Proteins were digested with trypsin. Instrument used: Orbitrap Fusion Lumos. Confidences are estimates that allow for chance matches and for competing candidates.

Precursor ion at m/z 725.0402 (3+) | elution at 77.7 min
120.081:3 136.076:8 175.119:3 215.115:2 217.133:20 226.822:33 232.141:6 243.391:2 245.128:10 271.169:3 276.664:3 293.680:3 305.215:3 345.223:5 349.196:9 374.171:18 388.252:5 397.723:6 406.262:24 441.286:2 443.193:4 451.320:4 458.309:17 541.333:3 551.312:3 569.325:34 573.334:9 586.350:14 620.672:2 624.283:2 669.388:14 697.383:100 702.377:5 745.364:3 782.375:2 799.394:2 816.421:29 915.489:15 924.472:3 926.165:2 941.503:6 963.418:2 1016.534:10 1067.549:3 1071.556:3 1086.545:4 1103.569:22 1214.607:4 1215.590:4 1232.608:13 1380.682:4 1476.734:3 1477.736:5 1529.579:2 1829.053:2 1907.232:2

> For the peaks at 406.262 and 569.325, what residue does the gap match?
The two peaks differ by 163.063; this matches tyrosine (Y), residue mass 163.063.

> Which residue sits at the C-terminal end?
That is arginine (R).

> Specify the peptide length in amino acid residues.
Its length is 16 residues.

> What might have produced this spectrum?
{"(tmtpro)-TYQPFESTVNEDLLGR": "99%"}

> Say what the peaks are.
{"y1": 175.119, "y2": 232.141, "y3": 345.223, "y4": 458.309, "y5": 573.334, "y6": 702.377, "y7": 816.421, "y8": 915.489, "y9": 1016.534, "y10": 1103.569, "y11": 1232.608, "y13": 1476.734, "b1": 406.262, "b2": 569.325, "b3": 697.383, "b5": 941.503, "y2-NH3": 215.115, "y4-NH3": 441.286, "y7-NH3": 799.394, "y10-NH3": 1086.545, "y11-H2O": 1214.607, "y11-NH3": 1215.590, "b2-H2O": 551.312, "b5-NH3": 924.472, "a2": 541.333, "a3": 669.388, "internal PF-CO": 217.133, "internal PF": 245.128, "internal PFE": 374.171, "imm. F": 120.081, "imm. Y": 136.076, "intact tag": 305.215, "y13+i": 1477.736}

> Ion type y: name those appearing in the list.
y1, y2, y3, y4, y5, y6, y7, y8, y9, y10, y11 and y13.

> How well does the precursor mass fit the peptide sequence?
The calculated m/z equals 725.0414; accordingly, the error equals -1.6 ppm.

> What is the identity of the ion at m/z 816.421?
That's y7 at m/z 816.421, in other words the last 7 residues (NEDLLGR), charge 1+.